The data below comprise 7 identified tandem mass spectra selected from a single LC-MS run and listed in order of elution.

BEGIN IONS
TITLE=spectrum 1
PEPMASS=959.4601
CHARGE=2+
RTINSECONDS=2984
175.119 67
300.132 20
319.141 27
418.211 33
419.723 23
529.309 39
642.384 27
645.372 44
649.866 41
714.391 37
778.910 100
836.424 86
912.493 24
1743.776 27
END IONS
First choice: MDDEEAQGLAGRPLPYR - 90%
Matched intensity: 77% | Backbone bonds with an ion: 6 of 16 | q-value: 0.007 | Residues the ladder does not order: M1-D2, A6-R12, P13-Y16
Annotation:
  175.119 y1 +R
  645.372 y5
  649.866 y12^2
  714.391 y13^2 +E
  778.910 y14^2 +E
  836.424 y15^2 +D
  1743.776 b16
  418.211 y3-NH3
  912.493 y8-NH3

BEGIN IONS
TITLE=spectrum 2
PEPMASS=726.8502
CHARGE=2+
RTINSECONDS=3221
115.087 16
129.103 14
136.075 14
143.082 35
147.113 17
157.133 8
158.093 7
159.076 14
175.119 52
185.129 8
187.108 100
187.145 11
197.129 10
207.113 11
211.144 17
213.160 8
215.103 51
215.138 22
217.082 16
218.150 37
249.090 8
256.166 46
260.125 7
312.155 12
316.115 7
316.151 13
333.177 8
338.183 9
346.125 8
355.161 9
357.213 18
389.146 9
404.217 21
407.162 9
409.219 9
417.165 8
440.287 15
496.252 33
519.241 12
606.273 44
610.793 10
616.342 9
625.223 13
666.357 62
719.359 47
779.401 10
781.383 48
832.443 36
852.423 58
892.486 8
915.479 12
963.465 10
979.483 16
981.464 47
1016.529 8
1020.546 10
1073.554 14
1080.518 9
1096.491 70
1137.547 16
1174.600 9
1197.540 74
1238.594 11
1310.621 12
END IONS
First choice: AALTDEADGLSAYR - 99%
Matched intensity: 51% | Backbone bonds with an ion: 11 of 13 | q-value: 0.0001 | Residues the ladder does not order: G9-L10
Annotation:
  175.119 y1 +R
  338.183 y2 +Y
  409.219 y3 +A
  496.252 y4 +S
  666.357 y6 +GL
  781.383 y7 +D
  852.423 y8 +A
  981.464 y9 +E
  1096.491 y10 +D
  1197.540 y11 +T
  1310.621 y12 +L
  143.082 b2 +AA
  256.166 b3 +L
  357.213 b4 +T
  158.093 y1-NH3
  115.087 a2
  157.133 internal AL-CO
  159.076 internal SA
  185.129 internal AL
  187.145 internal LT-CO
  197.129 internal LT-H2O
  215.138 internal LT
  217.082 internal TD
  316.115 internal DEA
  346.125 internal TDE
  136.075 Imm-Y
Further peaks fit a co-eluting peptide: DVTGTM(+15.99)ILSDADAK (2+), giving y1 147.113, b2 215.103, y2 218.150, b3 316.151, y3 333.177, y4 404.217, y5 519.241, y6 606.273, y7 719.359, y8 832.443, y9 979.483, y10 1080.518, y11 1137.547, y12 1238.594

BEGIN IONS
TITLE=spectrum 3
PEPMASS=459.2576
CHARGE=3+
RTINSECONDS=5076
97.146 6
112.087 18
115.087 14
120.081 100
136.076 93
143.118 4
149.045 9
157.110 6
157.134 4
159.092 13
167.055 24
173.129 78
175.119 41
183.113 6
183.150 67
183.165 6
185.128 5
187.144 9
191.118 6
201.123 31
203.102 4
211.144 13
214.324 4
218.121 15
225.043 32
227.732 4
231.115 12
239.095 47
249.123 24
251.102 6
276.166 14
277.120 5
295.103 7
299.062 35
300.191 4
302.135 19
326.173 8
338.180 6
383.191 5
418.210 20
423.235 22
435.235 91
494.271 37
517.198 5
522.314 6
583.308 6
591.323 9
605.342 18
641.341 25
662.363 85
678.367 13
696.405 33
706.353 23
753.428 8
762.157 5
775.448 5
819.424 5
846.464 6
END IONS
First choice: SIVTEAIGGIPYR - 99%
Matched intensity: 51% | Backbone bonds with an ion: 8 of 12 | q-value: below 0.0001 | Residues the ladder does not order: S1-I2, T4-A6, G9-I10
Annotation:
  175.119 y1 +R
  338.180 y2 +Y
  435.235 y3 +P
  218.121 y3^2
  605.342 y5 +GI
  662.363 y6 +G
  775.448 y7 +I
  201.123 b2 +SI
  300.191 b3 +V
  157.110 y1-H2O
  418.210 y3-NH3
  183.113 b2-H2O
  583.308 b6-H2O
  173.129 a2
  157.134 internal AI-CO
  183.150 internal IP-CO
  185.128 internal AI
  211.144 internal IP
  302.135 internal TEA
  112.087 Imm-R-NH3
  136.076 Imm-Y

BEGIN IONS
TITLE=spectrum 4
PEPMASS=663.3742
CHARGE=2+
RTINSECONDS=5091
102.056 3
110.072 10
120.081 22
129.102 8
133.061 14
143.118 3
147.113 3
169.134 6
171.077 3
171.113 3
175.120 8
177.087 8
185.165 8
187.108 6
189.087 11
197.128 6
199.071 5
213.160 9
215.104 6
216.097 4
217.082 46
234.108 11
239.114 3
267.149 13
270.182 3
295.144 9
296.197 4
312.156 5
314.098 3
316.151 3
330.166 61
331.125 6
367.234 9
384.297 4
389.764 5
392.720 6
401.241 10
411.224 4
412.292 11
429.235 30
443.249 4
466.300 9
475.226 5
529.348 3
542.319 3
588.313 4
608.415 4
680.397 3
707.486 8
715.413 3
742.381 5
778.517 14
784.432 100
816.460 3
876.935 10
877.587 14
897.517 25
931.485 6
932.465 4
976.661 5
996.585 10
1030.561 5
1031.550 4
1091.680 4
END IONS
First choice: SELVIPVIGGGER - 99%
Matched intensity: 59% | Backbone bonds with an ion: 7 of 12 | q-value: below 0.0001 | Residues the ladder does not order: S1-E2, P6-V7, G9-E12
Annotation:
  175.120 y1 +R
  475.226 y5
  588.313 y6 +I
  784.432 y8 +PV
  392.720 y8^2
  897.517 y9 +I
  996.585 y10 +V
  217.082 b2 +SE
  330.166 b3 +L
  429.235 b4 +V
  542.319 b5 +I
  199.071 b2-H2O
  312.156 b3-H2O
  411.224 b4-H2O
  189.087 a2
  401.241 a4
  143.118 internal IG-CO
  169.134 internal PV-CO
  171.113 internal IG
  185.165 internal LV-CO
  197.128 internal PV
  213.160 internal LV
  270.182 internal VIG
  367.234 internal PVIG
  102.056 Imm-E

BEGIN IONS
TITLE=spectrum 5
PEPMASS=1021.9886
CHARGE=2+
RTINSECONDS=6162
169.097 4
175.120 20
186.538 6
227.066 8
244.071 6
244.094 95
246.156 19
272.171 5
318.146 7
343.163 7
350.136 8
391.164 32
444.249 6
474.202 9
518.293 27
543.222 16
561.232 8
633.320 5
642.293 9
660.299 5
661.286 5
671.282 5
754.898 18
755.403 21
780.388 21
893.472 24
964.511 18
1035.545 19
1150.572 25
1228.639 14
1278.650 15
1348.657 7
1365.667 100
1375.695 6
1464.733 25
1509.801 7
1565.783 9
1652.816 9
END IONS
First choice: DQFSTVSQDAALFDETLR - 99%
Matched intensity: 70% | Backbone bonds with an ion: 13 of 17 | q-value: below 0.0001 | Residues the ladder does not order: D1-Q2, S7-Q8, E15-L17
Annotation:
  175.120 y1 +R
  518.293 y4 +ETL
  633.320 y5 +D
  780.388 y6 +F
  893.472 y7 +L
  964.511 y8 +A
  1035.545 y9 +A
  1150.572 y10 +D
  1365.667 y12 +SQ
  1464.733 y13 +V
  1565.783 y14 +T
  1652.816 y15 +S
  244.094 b2 +DQ
  391.164 b3 +F
  227.066 b2-NH3
  561.232 b5-H2O
  660.299 b6-H2O
  661.286 b6-NH3

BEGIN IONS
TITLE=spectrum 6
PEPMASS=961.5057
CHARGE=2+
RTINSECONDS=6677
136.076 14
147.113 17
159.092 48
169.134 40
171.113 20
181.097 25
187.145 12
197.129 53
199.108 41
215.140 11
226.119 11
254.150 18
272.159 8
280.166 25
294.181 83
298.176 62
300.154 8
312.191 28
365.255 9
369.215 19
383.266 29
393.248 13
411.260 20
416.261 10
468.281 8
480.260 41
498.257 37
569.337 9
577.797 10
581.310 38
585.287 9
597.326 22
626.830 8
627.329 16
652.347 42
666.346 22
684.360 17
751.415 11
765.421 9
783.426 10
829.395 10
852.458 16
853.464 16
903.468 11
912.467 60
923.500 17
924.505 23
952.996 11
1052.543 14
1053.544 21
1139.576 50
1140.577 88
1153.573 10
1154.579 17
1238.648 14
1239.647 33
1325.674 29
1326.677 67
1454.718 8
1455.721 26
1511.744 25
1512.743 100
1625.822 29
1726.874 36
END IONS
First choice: VPTLGESVSEATVATWFK - 90%
Matched intensity: 63% | Backbone bonds with an ion: 16 of 17 | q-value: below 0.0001 | Residues the ladder does not order: V1-P2
Annotation:
  147.113 y1 +K
  294.181 y2 +F
  480.260 y3 +W
  581.310 y4 +T
  652.347 y5 +A
  751.415 y6 +V
  852.458 y7 +T
  923.500 y8 +A
  1052.543 y9 +E
  1139.576 y10 +S
  1238.648 y11 +V
  1325.674 y12 +S
  1454.718 y13 +E
  1511.744 y14 +G
  197.129 b2 +VP
  298.176 b3 +T
  411.260 b4 +L
  468.281 b5 +G
  597.326 b6 +E
  684.360 b7 +S
  783.426 b8 +V
  280.166 b3-H2O
  393.248 b4-H2O
  666.346 b7-H2O
  765.421 b8-H2O
  1153.573 b12-H2O
  169.134 a2
  383.266 a4
  171.113 internal LG
  181.097 internal PT-H2O
  187.145 internal TL-CO
  199.108 internal PT
  215.140 internal TL
  254.150 internal TLG-H2O
  272.159 internal TLG
  300.154 internal LGE
  312.191 internal PTL
  369.215 internal PTLG
  498.257 internal PTLGE
  585.287 internal PTLGES
  159.092 Imm-W
  853.464 y7 iso1

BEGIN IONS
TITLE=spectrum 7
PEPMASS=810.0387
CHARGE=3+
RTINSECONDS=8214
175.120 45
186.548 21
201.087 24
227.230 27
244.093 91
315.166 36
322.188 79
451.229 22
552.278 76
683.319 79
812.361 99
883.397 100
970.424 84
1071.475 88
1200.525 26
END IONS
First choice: AGDVSALDWLEAETSAEMTEFR - 99%
Matched intensity: 91% | Backbone bonds with an ion: 11 of 21 | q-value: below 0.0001 | Residues the ladder does not order: A1-D3, V4-A12
Annotation:
  175.120 y1 +R
  322.188 y2 +F
  451.229 y3 +E
  552.278 y4 +T
  683.319 y5 +M
  812.361 y6 +E
  883.397 y7 +A
  970.424 y8 +S
  1071.475 y9 +T
  1200.525 y10 +E
  244.093 b3 +AGD
  201.087 internal EA

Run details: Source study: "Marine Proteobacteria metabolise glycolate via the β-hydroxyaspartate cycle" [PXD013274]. The origin of the sample is Paracoccus denitrificans PD1222. Sample conditions: strain: PD1222; material: cells; time: mid-exponential phase; extract: SDS lysate, tryptic peptides (SP3). Protein digestion was performed with trypsin. The measurements were made on Q Exactive.